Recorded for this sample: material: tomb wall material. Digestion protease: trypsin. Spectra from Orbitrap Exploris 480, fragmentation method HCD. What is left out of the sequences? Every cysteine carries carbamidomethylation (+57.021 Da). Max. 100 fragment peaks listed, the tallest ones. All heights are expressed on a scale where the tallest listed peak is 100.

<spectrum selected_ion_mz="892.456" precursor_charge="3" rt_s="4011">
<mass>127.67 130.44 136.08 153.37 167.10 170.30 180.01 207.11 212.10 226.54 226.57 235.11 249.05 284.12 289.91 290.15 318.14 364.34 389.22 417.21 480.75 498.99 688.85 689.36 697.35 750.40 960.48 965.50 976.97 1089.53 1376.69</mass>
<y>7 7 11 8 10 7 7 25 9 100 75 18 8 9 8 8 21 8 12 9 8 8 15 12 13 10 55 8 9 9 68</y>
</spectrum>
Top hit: AYTPADSIVNPAVPGYVPNPAYKDR
Assignment confidence: low, 60%
Precursor neutral mass: 2674.346 Da
Fragment annotation: 290.15 y2, 960.48 y8, 480.75 y8 2+, 1376.69 y12, 688.85 y12 2+, 235.11 b2, 318.14 b3-H2O, 207.11 a2, 284.12 PAD internal, 417.21 VPGY internal, 136.08 imm(Y)